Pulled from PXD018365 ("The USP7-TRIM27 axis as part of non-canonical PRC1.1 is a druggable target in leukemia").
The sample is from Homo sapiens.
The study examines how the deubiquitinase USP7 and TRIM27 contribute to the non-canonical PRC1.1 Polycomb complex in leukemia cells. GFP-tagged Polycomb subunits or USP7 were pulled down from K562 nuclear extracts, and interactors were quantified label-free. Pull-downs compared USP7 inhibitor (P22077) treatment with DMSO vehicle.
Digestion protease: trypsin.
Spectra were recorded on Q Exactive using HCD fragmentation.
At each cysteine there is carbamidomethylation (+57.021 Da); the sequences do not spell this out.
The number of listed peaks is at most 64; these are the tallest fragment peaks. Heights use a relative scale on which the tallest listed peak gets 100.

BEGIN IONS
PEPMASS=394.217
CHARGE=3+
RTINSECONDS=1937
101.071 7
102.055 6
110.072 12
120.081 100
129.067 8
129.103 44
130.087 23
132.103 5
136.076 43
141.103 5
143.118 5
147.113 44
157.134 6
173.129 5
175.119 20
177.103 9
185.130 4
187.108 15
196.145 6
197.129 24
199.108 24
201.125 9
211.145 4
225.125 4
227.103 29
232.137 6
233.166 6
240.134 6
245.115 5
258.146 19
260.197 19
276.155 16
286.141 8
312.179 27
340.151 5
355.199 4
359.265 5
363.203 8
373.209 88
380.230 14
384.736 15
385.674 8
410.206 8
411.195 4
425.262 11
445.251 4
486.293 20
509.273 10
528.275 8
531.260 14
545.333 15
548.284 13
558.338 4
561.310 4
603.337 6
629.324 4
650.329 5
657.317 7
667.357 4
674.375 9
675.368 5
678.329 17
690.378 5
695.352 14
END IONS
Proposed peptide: KYAQGFLPEK
Confidence: very strong, 99%
PTMs: none; Elemental formula: C56H85N13O15; Calculated monoisotopic mass: 1179.6288 Da; Intensity explained: 62%; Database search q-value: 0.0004; Protein: Polyhomeotic-like protein 2 (PHC2, Q8IXK0); Residues: 600-609; Order not shown by the fragments: K1-A3
Marked peaks:
m/z 101.07: Q immonium
m/z 102.06: E immonium
m/z 120.08: F immonium
m/z 129.10: y1-H2O
m/z 130.09: y1-NH3
m/z 136.08: Y immonium
m/z 147.11: y1
m/z 187.11: y3++
m/z 199.11: int. PE-CO
m/z 211.15: int. LP
m/z 227.10: int. PE
m/z 258.15: y2-H2O
m/z 276.16: y2
m/z 355.20: y3-H2O
m/z 363.20: b3
m/z 373.21: y3
m/z 486.29: y4
m/z 531.26: b5-NH3
m/z 548.28: b5
m/z 667.36: a6
m/z 678.33: b6-NH3
m/z 690.38: y6
m/z 695.35: b6